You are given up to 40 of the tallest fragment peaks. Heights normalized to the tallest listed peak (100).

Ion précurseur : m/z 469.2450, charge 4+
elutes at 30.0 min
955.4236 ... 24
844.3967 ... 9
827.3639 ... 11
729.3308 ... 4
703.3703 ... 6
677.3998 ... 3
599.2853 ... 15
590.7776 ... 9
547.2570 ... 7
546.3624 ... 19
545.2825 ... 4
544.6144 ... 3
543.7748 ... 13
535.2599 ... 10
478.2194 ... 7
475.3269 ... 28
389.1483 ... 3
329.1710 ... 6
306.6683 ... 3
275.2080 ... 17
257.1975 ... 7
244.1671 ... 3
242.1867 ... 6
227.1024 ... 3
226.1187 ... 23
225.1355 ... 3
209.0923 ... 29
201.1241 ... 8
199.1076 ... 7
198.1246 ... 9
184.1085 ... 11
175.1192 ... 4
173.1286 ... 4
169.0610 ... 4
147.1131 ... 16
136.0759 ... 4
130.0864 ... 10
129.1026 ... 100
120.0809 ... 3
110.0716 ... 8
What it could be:
1) NKPEWREEQMASIKK	0.99
Mods: none; Formula: C81H132N24O25S; Explained intensity: 59%; Bond coverage: 8 of 14; Protein match: Inhibitor of growth protein 3 (ING3, Q9NXR8); Protein positions: 53-67; Organism: Homo sapiens; Precursor neutral mass: 1872.951 Da; Stretches of unproven order: N1-K2, P3-E4, W5-E8, S12-I13
Fragment ions: {"y1+": 147.1131, "y2+": 275.2080, "y4+": 475.3269, "y5+": 546.3624, "y6+": 677.3998, "y11++": 703.3703, "y13+++": 544.6144, "b8++": 535.2599, "b9++": 599.2853, "y1-H2O+": 129.1026, "y1-NH3+": 130.0864, "y2-H2O+": 257.1975, "b2-H2O+": 225.1355, "b2-NH3+": 226.1187, "b9-NH3++": 590.7776, "internal EQM": 389.1483}

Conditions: Species of origin: Homo sapiens. Digest: trypsin. How were the ions fragmented? By HCD.